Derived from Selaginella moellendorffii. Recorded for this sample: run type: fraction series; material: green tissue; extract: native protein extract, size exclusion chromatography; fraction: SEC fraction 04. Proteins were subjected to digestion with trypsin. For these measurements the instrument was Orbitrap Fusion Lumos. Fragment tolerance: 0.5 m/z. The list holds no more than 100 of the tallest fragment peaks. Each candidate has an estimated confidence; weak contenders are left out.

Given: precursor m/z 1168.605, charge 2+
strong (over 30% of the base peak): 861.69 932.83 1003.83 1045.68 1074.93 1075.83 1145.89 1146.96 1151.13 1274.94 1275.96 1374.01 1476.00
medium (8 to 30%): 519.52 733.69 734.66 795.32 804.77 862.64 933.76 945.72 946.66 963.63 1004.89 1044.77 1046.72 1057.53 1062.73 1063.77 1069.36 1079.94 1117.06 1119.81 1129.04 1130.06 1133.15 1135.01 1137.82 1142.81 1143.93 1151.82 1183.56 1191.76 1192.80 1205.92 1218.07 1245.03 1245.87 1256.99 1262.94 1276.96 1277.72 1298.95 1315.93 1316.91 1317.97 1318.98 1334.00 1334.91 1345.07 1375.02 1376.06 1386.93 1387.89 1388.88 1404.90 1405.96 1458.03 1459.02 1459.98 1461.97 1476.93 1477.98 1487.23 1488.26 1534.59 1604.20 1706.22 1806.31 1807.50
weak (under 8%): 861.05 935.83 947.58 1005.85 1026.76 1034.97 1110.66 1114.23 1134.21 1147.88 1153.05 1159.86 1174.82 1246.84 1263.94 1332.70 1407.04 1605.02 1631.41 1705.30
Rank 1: QATTETW[+31.9898]LVEAAAAGATILTGTK
Probability: 85%
Close rivals: another sequence or form - 15%
Elemental formula: C101H166N26O37
Theoretical neutral mass: 2335.1907 Da
Intensity explained: 73%
Bonds covered: 14 of 22
Observed mass: 2335.195 Da
Assigned peaks: y9 at 861.69, y11 at 1003.83, y14 at 1274.94, y10 at 932.83, y12 at 1074.93, y13 at 1145.89, y14 M+1 at 1275.96, y15 at 1374.01, y13 M+1 at 1146.96, b14 at 1476.00, y12 M+1 at 1075.83, b9-17 at 1045.68, b12-17 at 1316.91, y10 M+1 at 933.76, y9 M+1 at 862.64, y11 M+1 at 1004.89, y15 M+1 at 1375.02, b11 at 1262.94, y8 at 804.77, b8-17 at 946.66, y7 at 733.69, b13 at 1404.90, b11-17 at 1245.87, b9-18 at 1044.77, b12 at 1334.00, b13-17 at 1387.89, b9-17 M+1 at 1046.72, b14-18 at 1458.03, b9 at 1062.73, b14-18 M+1 at 1459.02, b8-18 at 945.72, y14-18 at 1256.99, b12-17 M+1 at 1317.97, b14 M+1 at 1476.93, y16 at 1487.23, b12-18 at 1315.93, b9 M+1 at 1063.77, b13 M+1 at 1405.96, b13-18 at 1386.93, b13-17 M+1 at 1388.88, y5 at 519.52, y16 M+1 at 1488.26, y18 at 1806.31, y18 M+1 at 1807.50, y21^2 at 1069.36, b10 at 1191.76, y17 M+1 at 1706.22, y7 M+1 at 734.66, b8 at 963.63, b10-17 at 1174.82, b8-17 M+1 at 947.58, b11-17 M+1 at 1246.84, a8 at 935.83, prec-18^2 at 1159.86, b11 M+1 at 1263.94, y17 at 1705.30